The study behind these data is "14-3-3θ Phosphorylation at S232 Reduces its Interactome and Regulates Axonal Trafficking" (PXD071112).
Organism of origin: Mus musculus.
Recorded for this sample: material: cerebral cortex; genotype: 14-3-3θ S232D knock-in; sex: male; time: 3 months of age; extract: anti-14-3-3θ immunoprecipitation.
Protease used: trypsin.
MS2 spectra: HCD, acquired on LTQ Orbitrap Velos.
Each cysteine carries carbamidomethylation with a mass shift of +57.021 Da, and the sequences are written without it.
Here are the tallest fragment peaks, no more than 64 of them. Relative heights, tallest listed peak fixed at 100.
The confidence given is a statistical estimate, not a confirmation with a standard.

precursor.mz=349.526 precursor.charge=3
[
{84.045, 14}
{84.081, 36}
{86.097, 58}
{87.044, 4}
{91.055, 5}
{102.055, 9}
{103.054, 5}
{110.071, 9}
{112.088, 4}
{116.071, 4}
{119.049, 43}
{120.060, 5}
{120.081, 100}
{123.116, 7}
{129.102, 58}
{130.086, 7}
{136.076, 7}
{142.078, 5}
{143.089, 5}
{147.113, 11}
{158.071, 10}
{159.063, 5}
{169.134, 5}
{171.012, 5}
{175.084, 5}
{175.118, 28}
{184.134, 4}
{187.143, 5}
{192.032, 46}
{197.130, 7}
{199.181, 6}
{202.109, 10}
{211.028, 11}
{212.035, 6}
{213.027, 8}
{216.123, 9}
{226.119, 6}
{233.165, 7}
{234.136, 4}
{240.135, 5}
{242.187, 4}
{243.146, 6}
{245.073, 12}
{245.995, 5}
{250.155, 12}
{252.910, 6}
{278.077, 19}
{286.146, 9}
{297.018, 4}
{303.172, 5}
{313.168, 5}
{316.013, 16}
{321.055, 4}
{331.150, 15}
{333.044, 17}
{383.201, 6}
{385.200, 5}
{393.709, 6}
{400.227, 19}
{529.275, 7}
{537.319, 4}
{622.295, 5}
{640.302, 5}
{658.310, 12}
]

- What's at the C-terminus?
  R, arginine.

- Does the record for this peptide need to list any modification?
  The answer is no.

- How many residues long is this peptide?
  8 amino acid residues.

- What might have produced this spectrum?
  FLKEEPQR (firm)

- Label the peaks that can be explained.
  {"84.045": "imm. E-H2O", "84.081": "imm. K-NH3", "86.097": "imm. L/I", "102.055": "imm. E", "112.088": "imm. R-NH3", "120.081": "imm. F", "175.118": "y1", "233.165": "a2", "243.146": "b2-H2O", "286.146": "y2-NH3", "303.172": "y2", "383.201": "y3-NH3", "385.200": "y6-NH3(2+)", "393.709": "y6(2+)", "400.227": "y3", "529.275": "y4", "640.302": "y5-H2O", "658.310": "y5"}

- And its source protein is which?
  SRC kinase signaling inhibitor 1 (Srcin1, Q9QWI6), residues 867 to 874.

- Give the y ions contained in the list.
  y1, y2, y3, y4, y5 and y6.

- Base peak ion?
  The ion imm. F accounts for m/z 120.081: the immonium ion of phenylalanine.